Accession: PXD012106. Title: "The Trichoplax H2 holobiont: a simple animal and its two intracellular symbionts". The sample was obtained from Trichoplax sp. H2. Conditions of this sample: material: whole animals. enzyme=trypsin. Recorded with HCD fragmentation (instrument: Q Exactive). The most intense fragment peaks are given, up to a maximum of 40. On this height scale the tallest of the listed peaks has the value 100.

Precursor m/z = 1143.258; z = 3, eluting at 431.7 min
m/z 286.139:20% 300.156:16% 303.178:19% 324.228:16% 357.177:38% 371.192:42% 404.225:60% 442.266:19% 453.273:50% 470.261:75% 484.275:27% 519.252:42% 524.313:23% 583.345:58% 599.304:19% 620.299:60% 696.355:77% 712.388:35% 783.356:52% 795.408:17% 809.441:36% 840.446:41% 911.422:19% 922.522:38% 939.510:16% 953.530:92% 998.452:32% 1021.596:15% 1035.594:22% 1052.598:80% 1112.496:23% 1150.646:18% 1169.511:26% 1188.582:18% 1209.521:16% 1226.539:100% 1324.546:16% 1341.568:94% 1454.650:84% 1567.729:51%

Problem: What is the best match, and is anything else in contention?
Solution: {"AVDALIEQLVPLLEAGDIIIDGGNSQYTDTQR": "99%"}

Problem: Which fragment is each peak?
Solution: b3+ (286.139); internal-DAL (300.156); y2+ (303.178); internal-PLL (324.228); b4+ (357.177); internal-IEQ (371.192); y3+ (404.225); a5+ (442.266); internal-PLLE (453.273); b5+ (470.261); internal-LIEQ (484.275); y4+ (519.252); b6+ (583.345); y5+ (620.299); b7+ (712.388); y6+ (783.356); b8+ (840.446); y7+ (911.422); b9+ (953.530); y8+ (998.452); b10+ (1052.598); y9+ (1112.496); y10+ (1169.511); y22++ (1188.582); y11-NH3+ (1209.521); y11+ (1226.539); y12-NH3+ (1324.546); y12+ (1341.568); y13+ (1454.650); y14+ (1567.729)